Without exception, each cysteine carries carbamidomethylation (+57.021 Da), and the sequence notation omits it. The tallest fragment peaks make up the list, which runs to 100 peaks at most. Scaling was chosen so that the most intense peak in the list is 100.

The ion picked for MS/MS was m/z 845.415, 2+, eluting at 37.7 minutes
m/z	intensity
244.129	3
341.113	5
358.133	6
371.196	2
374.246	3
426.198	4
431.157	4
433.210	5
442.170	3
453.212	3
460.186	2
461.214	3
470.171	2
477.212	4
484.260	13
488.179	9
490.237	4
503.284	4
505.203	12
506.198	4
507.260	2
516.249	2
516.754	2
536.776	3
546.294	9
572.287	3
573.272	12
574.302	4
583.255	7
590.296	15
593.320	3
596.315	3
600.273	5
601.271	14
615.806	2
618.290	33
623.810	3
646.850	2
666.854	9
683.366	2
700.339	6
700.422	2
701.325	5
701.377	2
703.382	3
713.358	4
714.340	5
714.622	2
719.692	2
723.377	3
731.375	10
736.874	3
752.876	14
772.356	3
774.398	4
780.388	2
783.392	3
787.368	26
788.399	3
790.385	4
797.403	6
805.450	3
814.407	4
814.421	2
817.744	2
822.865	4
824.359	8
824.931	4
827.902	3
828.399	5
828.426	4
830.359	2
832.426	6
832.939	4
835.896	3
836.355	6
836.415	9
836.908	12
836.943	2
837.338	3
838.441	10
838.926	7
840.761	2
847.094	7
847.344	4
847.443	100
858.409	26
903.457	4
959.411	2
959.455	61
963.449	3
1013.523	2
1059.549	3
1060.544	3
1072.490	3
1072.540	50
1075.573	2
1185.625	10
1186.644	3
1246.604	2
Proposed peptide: GQGDFIITASTDHTAR (moderate, 65%); alternatively GQGDFILTASTDHTAR (very low, 30%)
Leucine and isoleucine cannot be told apart here.
Explained peaks under the best match:
m/z 341.113: b4-NH3
m/z 358.133: b4
m/z 374.246: int FII
m/z 433.210: int GDFI
m/z 477.212: a5
m/z 484.260: y4
m/z 488.179: b5-NH3
m/z 505.203: b5
m/z 536.776: y10(2+)
m/z 590.296: a6
m/z 593.320: y11(2+)
m/z 600.273: b6-H2O
m/z 601.271: b6-NH3
m/z 618.290: b6
m/z 666.854: y12(2+)
m/z 700.339: y6
m/z 703.382: a7
m/z 713.358: b7-H2O
m/z 714.340: b7-NH3
m/z 731.375: b7
m/z 752.876: y14(2+)
m/z 787.368: y7
m/z 814.407: b8-H2O
m/z 832.426: b8
m/z 836.415: p-H2O(2+)
m/z 836.908: p-NH3(2+)
m/z 858.409: y8
m/z 903.457: b9
m/z 959.455: y9
m/z 1072.540: y10
m/z 1185.625: y11

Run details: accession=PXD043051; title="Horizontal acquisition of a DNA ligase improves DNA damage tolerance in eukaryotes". Sample species: Adineta vaga. Experimental condition: material: whole animal soluble protein extract. Proteolysis was carried out with trypsin. The instrument in this experiment was timsTOF Pro.